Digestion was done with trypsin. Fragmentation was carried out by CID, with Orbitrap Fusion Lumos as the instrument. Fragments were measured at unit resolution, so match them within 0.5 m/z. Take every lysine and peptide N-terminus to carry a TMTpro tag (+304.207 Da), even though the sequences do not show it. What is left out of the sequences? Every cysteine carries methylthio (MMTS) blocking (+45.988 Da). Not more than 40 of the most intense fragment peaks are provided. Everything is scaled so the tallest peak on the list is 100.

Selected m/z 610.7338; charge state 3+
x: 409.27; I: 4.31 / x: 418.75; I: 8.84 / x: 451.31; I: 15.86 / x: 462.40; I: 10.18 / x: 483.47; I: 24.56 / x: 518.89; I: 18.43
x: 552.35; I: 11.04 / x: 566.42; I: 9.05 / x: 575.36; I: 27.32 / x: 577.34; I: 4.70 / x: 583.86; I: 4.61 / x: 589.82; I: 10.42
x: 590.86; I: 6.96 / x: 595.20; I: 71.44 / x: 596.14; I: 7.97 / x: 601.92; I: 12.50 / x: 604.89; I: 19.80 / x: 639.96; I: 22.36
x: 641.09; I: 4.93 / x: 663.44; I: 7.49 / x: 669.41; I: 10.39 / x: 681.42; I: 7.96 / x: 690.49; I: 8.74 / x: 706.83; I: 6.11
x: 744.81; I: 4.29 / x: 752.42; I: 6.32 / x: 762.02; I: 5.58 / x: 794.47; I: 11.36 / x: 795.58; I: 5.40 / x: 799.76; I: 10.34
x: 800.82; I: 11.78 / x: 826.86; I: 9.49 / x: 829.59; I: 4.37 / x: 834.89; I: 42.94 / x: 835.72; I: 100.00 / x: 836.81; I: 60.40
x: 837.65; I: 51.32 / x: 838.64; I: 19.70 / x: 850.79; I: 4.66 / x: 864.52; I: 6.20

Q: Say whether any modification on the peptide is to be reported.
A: No, none to report.

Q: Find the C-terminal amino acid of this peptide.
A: Lysine [K].

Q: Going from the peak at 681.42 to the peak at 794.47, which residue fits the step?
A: The two peaks differ by 113.05; this matches leucine or isoleucine (L/I), residue mass 113.08.

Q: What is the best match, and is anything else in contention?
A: KVSIIETK
Confidence: near certain, 99%
Also possible: none

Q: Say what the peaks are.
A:
- 418.75: b2 2+
- 451.31: y1
- 462.40: b3 2+
- 518.89: b4 2+
- 552.35: y2
- 566.42: b5-H2O 2+
- 575.36: b5 2+
- 604.89: p-H2O 3+
- 639.96: b6 2+
- 663.44: y3-H2O
- 681.42: y3
- 690.49: b7 2+
- 794.47: y4
- 795.58: y4 isotope

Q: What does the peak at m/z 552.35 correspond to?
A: The ion at m/z 552.35 is y2, corresponding to the last 2 residues (TK), charge 1+.